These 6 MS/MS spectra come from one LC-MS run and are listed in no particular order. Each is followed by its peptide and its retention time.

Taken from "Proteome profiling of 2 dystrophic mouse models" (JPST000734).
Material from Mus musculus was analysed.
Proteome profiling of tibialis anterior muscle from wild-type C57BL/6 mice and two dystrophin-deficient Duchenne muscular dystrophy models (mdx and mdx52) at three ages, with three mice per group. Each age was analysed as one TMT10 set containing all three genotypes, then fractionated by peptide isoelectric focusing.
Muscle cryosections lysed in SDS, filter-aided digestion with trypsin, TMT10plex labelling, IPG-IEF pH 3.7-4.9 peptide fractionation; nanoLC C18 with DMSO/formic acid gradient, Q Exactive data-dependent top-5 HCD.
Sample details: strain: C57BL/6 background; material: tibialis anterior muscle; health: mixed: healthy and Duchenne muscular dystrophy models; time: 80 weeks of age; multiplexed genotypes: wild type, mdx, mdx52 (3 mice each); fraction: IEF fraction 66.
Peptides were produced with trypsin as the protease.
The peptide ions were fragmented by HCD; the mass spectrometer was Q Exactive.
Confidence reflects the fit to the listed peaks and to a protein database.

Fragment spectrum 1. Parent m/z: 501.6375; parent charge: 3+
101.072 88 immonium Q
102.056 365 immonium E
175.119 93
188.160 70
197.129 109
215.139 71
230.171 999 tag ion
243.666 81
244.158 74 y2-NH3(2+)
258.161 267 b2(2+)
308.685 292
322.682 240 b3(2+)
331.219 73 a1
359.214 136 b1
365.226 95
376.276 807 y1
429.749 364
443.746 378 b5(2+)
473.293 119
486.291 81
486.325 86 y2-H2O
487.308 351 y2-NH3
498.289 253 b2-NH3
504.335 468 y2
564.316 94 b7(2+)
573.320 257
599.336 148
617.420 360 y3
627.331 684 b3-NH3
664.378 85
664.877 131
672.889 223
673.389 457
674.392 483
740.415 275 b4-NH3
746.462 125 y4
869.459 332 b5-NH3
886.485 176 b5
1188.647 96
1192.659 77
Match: [+229.1629]-ERELELQK[+229.1629] (prob. 0.99)
tR = 27.4 min

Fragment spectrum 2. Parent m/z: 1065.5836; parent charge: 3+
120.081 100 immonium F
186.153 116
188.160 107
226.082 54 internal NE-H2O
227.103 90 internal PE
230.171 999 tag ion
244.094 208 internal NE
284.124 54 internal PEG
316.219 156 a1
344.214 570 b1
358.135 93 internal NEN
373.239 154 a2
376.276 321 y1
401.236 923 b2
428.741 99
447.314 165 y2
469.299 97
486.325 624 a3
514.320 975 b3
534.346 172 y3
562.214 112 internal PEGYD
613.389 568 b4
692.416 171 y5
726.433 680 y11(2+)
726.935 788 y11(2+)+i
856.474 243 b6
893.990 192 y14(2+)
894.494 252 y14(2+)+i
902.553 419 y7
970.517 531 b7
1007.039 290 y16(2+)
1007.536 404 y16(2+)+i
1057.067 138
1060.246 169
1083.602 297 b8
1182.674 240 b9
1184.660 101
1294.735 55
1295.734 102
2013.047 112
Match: [+229.1629]-NGIVNENIVPEGYDFVFRPISASAK[+229.1629] (prob. 0.99)
tR = 55.5 min

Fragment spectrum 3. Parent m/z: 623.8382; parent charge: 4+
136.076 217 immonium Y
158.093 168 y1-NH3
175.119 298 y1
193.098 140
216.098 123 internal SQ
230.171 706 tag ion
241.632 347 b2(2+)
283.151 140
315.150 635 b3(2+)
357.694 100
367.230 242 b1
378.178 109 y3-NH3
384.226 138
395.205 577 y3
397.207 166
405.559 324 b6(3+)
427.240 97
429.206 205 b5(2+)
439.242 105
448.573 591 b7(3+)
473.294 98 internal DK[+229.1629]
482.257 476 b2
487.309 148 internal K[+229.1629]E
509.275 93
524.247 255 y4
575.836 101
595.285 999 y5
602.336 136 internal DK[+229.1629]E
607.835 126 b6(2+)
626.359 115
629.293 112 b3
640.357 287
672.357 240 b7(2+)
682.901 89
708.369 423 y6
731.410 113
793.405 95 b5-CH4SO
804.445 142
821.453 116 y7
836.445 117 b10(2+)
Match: [+229.1629]-HDM[+15.9949]LDK[+229.1629]EISQLIAEGYR (prob. 0.99)
tR = 50.2 min

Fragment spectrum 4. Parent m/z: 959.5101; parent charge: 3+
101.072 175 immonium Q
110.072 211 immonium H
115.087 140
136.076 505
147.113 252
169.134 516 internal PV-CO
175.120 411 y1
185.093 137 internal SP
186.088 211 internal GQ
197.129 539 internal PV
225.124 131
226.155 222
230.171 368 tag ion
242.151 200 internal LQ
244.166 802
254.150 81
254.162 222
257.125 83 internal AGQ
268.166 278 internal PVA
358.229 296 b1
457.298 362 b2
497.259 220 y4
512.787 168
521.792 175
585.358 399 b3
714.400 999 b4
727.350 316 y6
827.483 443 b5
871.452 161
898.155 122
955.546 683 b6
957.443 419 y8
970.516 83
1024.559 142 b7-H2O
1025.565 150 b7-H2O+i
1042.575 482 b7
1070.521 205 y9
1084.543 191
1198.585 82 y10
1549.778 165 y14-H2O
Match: [+229.1629]-QVQELQSPVAAGQLQLTETEANHR (prob. 0.99)
tR = 44.0 min

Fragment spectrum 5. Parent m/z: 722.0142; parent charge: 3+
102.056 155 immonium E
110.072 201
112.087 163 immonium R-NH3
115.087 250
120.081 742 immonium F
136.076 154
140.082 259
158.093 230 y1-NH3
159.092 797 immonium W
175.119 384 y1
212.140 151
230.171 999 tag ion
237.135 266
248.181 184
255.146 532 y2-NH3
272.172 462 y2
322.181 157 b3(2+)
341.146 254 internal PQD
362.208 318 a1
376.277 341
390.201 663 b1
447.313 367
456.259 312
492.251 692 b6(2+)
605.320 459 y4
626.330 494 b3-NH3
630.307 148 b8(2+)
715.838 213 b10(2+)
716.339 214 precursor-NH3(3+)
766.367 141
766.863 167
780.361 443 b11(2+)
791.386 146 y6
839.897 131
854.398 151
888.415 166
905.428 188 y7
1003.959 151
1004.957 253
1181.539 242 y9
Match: [+229.1629]-C[+57.0215]PRPQDFENGEFWPR (prob. 0.99)
tR = 44.5 min

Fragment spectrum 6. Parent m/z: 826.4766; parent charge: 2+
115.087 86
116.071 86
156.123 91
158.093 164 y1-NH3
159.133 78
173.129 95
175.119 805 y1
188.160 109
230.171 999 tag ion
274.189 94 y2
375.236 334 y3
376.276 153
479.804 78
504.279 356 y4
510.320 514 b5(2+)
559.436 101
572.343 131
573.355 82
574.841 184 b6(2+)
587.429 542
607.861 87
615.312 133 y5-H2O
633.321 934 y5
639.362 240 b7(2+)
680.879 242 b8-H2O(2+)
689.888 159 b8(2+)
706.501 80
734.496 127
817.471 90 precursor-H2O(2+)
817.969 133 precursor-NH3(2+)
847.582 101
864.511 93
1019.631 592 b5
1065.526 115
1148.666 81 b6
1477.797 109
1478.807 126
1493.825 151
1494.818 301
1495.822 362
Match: [+229.1629]-TISK[+229.1629]MEETVR (prob. 0.90)
tR = 31.5 min